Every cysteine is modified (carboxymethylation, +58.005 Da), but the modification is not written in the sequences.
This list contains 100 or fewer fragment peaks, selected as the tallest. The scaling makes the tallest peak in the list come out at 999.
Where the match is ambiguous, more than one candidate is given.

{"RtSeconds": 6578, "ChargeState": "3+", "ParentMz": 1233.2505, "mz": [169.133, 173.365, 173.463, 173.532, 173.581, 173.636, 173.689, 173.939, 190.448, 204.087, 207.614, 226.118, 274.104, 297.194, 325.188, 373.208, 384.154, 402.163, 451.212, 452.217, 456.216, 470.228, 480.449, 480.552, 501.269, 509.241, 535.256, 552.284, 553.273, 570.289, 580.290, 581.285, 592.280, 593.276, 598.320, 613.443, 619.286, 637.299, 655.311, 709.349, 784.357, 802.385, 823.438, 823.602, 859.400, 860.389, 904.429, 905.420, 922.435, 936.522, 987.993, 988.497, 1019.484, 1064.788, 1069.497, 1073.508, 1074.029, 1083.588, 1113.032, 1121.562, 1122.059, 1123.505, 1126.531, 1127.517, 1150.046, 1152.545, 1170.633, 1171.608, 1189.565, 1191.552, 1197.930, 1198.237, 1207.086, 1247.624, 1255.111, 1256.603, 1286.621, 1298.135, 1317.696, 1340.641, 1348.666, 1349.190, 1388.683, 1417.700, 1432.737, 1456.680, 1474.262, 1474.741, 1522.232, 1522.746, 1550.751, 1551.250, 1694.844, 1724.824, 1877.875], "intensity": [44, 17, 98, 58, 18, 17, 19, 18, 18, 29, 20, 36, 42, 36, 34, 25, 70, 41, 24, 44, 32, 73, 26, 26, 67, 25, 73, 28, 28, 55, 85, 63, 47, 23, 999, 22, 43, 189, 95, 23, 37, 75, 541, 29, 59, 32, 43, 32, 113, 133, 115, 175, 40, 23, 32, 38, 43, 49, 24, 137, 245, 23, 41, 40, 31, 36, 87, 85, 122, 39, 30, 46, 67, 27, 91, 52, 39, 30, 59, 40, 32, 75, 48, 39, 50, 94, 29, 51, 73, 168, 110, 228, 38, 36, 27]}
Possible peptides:
#1 TGDAGPVGPP[+15.9949]GPP[+15.9949]GPP[+15.9949]GP[+15.9949]PGPPSGGFDFSFLPQPPQEK, probability 35%
#2 TGDAGPVGP[+15.9949]PGPP[+15.9949]GPP[+15.9949]GPP[+15.9949]GPPSGGFDFSFLPQPPQEK, probability 35%
The doubt is over which residue is modified.
Precursor neutral mass: 3696.730 Da
Peak assignments for the leading candidate: 501.269 [y4]; 598.320 [y5]; 823.438 [y7]; 936.522 [y8]; 1083.588 [y9]; 1170.633 [y10]; 1317.696 [y11]; 1432.737 [y12]; 1877.875 [y17]; 987.993 [y18++]; 1121.562 [y21++]; 1150.046 [y22++]; 1255.111 [y24++]; 1388.683 [y27++]; 1522.232 [y30++]; 1550.751 [y31++]; 274.104 [b3]; 402.163 [b5]; 655.311 [b8]; 922.435 [b11]; 1019.484 [b12]; 1189.565 [b14]; 1286.621 [b15]; 1456.680 [b17]; 581.285 [y5-NH3]; 709.349 [y6-NH3]; 1113.032 [y21-NH3++]; 384.154 [b5-H2O]; 637.299 [b8-H2O]; 904.429 [b11-H2O]; 325.188 [AGPV internal]; 452.217 [PPQE internal]; 535.256 [PP[+15.9949]GPP[+15.9949]G internal]; 988.497 [y18++ iso1]; 1122.059 [y21++ iso1]; 1522.746 [y30++ iso1]; 1551.250 [y31++ iso1]

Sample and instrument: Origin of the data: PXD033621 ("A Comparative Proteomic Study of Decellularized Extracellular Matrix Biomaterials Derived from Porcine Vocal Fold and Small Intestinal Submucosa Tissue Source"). The sample originates from Sus scrofa. Sample details: material: vocal fold; treatment: decellularized. The digestion used trypsin. MS/MS acquired on Orbitrap Fusion.